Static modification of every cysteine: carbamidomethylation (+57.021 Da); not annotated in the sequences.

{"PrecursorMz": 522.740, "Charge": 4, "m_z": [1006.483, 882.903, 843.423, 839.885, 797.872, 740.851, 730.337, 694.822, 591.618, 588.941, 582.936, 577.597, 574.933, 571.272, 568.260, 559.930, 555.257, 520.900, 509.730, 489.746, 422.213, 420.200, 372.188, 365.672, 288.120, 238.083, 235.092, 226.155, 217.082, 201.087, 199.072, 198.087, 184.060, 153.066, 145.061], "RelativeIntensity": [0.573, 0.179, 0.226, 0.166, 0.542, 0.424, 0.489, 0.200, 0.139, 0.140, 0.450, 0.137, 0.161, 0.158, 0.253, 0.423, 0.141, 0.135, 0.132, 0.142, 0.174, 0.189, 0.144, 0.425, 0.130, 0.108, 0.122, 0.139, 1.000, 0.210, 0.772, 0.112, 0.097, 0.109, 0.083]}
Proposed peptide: KNEKDDLYKDSSGNTSAES
How sure: fairly confident
Other contenders: none close
Monoisotopic mass: 2086.9291 Da
Explained intensity: 54%
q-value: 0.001
Precursor neutral mass: 2086.931 Da
Ions assigned:
* 145.061 = int SG
* 201.087 = int AE
* 217.082 = y2-H2O
* 235.092 = y2
* 288.120 = y3-H2O
* 365.672 = b6²⁺
* 372.188 = b3
* 422.213 = b7²⁺
* 730.337 = b6
* 740.851 = b13²⁺
* 797.872 = b14²⁺
* 839.885 = b15-NH3²⁺
* 843.423 = b7
* 882.903 = b16-H2O²⁺
* 1006.483 = b8

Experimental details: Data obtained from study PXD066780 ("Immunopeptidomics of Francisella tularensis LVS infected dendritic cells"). Proteolytic digestion was not part of the sample preparation. The mass spectrometer used for acquisition was Q Exactive.